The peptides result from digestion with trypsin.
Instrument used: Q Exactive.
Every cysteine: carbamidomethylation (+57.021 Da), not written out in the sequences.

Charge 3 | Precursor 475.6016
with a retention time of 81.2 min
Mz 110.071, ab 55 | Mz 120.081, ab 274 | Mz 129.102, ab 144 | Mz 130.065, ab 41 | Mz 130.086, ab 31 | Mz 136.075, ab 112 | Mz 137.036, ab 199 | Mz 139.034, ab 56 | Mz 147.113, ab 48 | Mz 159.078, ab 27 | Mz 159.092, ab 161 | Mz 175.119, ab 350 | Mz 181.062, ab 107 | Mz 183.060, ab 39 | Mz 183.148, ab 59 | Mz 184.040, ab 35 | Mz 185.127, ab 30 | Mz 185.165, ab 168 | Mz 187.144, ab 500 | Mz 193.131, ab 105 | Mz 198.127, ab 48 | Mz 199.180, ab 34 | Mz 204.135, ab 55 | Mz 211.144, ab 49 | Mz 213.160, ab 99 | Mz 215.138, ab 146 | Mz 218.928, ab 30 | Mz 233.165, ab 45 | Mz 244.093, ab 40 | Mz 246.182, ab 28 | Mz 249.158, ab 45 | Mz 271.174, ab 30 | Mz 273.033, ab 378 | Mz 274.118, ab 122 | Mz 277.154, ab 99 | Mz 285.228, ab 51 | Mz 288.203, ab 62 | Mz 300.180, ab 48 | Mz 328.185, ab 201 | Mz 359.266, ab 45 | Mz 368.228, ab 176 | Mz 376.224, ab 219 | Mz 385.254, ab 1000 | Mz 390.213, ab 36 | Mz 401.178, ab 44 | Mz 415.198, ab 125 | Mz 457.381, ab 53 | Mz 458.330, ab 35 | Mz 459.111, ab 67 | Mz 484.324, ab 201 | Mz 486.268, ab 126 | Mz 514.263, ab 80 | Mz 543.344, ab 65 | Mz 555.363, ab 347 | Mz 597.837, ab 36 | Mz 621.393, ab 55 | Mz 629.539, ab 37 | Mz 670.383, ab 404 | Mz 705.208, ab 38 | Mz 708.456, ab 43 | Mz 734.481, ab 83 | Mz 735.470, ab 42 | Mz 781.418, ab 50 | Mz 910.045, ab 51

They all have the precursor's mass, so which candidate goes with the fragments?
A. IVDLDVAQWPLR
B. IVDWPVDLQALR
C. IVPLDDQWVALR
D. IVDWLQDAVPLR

Answer: D
Compare the matched b and y ions: 6 for A, 5 for B, 4 for C and 10 for D.

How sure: high, 99%
Assigned peaks:
  175.119 y1 +R
  288.203 y2 +L
  385.254 y3 +P
  193.131 y3^2+
  484.324 y4 +V
  555.363 y5 +A
  670.383 y6 +D
  213.160 b2 +IV
  328.185 b3 +D
  514.263 b4 +W
  271.174 y2-NH3
  368.228 y3-NH3
  781.418 y7-NH3
  185.165 a2
  486.268 a4
  183.148 int(PL-CO)
  211.144 int(PL)
  244.093 int(QD)
  401.178 int(VDW)
  415.198 int(DWL)
  159.092 imm(W)